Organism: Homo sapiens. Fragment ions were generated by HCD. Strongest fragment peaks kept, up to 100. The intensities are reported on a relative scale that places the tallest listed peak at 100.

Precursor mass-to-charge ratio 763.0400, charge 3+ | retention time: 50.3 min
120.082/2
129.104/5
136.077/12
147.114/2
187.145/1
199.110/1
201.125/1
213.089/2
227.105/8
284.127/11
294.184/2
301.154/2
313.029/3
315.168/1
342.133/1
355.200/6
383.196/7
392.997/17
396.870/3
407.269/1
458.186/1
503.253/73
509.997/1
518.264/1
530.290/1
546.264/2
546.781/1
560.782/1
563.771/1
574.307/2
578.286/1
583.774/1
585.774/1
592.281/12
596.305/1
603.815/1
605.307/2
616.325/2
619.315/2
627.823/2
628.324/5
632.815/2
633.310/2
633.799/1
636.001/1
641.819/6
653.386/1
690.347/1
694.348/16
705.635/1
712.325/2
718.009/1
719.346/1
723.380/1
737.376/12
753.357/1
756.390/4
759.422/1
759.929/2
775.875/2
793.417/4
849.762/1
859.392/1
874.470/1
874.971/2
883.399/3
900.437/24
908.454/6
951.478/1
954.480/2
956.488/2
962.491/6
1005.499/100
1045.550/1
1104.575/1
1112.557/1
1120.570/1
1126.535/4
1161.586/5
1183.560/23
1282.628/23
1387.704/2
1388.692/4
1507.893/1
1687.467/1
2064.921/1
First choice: KNSLMYYPEGVPDEEQLFK
Probability correct: 99%
Modified residues: none; Chemical formula: C104H155N23O33S; Calculated mass: 2286.0878 Da; Intensity explained: 77%; Backbone bonds with an ion: 11 of 18; From protein: Splicing factor ESS-2 homolog (ESS2, Q96DF8); Neutral mass: 2286.098 Da; Stretches of unproven order: K1-M5, P8-E9, E14-Q16
Ion assignments: immonium F 120.08, y(1)-18 129.10, immonium Y 136.08, y(1) 147.11, int. PE-28 199.11, int. SL 201.13, int. PD 213.09, int. PE 227.11, int. PEG 284.13, y(2) 294.18, int. NSL 315.17, int. PDE 342.13, int. PEGV 383.20, y(3) 407.27, y(8)^2+ 503.25, int. EQLF 518.26, b(9)^2+ 563.77, b(5) 574.31, b(10)-17^2+ 583.77, b(10)^2+ 592.28, b(11)-18^2+ 632.82, b(11)-17^2+ 633.31, b(11)^2+ 641.82, b(12)^2+ 690.35, y(12)^2+ 694.35, int. PDEEQL 712.33, b(6) 737.38, y(13)^2+ 775.88, y(6) 793.42, b(7) 900.44, y(8) 1005.50, y(9) 1104.58, b(9) 1126.54, y(10) 1161.59, b(10) 1183.56, b(11) 1282.63